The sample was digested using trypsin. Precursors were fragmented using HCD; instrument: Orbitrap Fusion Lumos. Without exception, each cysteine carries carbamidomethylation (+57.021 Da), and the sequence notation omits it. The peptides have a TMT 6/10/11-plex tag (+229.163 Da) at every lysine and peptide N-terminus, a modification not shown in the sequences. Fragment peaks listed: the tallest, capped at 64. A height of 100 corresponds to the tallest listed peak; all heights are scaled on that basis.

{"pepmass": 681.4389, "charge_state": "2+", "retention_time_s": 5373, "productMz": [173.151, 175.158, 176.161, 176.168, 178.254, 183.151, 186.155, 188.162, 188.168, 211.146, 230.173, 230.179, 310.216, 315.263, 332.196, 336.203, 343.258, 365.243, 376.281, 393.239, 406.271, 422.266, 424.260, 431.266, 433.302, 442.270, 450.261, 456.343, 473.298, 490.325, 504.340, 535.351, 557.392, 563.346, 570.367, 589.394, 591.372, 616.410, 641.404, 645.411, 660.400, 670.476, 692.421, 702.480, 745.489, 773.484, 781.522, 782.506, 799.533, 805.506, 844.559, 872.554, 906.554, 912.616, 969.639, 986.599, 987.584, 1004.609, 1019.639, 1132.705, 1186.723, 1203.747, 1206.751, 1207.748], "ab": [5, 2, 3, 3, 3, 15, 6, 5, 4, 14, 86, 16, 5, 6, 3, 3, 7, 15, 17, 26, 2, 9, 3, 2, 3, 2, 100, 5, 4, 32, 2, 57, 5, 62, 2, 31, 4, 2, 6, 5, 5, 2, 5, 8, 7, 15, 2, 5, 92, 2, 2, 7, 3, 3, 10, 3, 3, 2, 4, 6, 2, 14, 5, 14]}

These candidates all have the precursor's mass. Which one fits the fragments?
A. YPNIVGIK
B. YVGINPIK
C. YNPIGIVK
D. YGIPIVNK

D

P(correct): 0.99
Peak annotations:
183.151	IP-CO internal
211.146	IP internal
230.173	whole tag
310.216	PIV internal
365.243	a_1
376.281	y_1
393.239	b_1
422.266	a_2
424.260	PIVN internal
450.261	b_2
473.298	y_2-NH3
490.325	y_2
535.351	a_3
563.346	b_3
589.394	y_3
660.400	b_4
702.480	y_4
745.489	a_5
773.484	b_5
782.506	y_5-NH3
799.533	y_5
844.559	a_6
872.554	b_6
912.616	y_6
969.639	y_7
986.599	b_7